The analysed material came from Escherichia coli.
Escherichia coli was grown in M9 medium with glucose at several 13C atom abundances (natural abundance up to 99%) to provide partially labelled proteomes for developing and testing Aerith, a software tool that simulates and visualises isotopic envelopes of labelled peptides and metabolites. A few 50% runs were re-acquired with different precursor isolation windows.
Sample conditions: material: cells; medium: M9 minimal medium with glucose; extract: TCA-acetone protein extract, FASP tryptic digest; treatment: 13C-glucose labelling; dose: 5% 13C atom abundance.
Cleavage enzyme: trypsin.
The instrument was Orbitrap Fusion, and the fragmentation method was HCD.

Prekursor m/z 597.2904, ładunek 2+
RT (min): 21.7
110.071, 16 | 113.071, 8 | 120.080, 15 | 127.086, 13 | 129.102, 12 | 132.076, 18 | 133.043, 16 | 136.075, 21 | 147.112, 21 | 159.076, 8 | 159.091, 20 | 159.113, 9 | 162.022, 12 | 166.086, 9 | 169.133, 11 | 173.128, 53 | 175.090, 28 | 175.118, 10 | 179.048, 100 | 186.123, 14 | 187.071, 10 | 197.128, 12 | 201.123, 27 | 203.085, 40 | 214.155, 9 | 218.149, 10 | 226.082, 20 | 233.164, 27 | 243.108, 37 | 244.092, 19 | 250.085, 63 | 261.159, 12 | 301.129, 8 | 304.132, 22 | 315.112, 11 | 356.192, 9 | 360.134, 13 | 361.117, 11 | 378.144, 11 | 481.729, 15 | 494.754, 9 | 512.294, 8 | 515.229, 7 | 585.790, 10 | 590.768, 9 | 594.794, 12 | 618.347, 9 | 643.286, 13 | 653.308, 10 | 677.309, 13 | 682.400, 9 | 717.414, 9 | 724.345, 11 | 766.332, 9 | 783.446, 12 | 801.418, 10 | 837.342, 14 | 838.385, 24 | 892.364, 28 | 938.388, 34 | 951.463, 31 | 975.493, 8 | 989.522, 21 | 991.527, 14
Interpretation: NQLNAGC[Carbamidomethyl]FAAK
Assignment confidence: 99%
Mods: carbamidomethylation on C7; Calculated monoisotopic mass: 1192.5659 Da; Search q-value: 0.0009; Protein's organism: Escherichia coli; Observed mass: 1192.566 Da
Explained peaks:
- imm F, 120.08
- y1-H2O, 129.10
- imm C(cam), 133.04
- y1, 147.11
- y2-NH3, 201.12
- y2, 218.15
- b2-NH3, 226.08
- b2, 243.11
- b3, 356.19
- y6, 653.31
- y7, 724.35
- y8, 838.39
- y9, 951.46